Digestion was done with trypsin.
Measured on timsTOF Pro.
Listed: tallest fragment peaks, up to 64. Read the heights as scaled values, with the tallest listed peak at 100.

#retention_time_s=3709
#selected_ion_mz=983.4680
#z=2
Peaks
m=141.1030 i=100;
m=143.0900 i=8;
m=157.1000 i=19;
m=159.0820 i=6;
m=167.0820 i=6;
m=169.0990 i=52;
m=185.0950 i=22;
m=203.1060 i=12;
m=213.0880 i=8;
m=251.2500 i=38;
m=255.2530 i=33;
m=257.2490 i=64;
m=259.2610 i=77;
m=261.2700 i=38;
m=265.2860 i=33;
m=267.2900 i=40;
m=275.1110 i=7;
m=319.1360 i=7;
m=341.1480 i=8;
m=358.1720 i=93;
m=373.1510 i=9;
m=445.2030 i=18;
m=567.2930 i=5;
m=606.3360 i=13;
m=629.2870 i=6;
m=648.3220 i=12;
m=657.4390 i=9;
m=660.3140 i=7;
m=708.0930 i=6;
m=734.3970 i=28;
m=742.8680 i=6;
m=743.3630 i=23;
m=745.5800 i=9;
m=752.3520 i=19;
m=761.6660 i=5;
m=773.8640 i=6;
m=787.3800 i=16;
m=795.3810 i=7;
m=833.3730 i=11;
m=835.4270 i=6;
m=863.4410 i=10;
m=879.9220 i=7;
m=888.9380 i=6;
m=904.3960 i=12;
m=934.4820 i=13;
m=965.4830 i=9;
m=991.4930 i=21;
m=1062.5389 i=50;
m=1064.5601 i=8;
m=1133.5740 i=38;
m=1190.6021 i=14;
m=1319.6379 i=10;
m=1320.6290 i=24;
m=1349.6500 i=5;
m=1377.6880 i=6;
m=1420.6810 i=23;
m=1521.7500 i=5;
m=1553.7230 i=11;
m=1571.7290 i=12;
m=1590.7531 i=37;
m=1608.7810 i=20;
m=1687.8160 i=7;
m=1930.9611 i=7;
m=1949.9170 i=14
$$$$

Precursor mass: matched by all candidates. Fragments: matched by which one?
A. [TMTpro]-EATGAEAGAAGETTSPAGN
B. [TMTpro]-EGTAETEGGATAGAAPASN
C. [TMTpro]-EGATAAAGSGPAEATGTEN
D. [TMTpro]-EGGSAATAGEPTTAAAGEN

Candidate A, [TMTpro]-EATGAEAGAAGETTSPAGN.

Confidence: 99%
Peak assignments: y4 358.1720; b9 1062.5389; b10 1133.5740; b15-H2O 1590.7531; b5 734.3970; b13 1420.6810; b8 991.4930; b15 1608.7810; y5 445.2030; b11 1190.6021; b7 934.4820; b3 606.3360; y10 904.3960; y9 833.3730; b12 1319.6379; b6 863.4410; y4-NH3 341.1480; b16-H2O 1687.8160; y7-H2O 629.2870; b14 1521.7500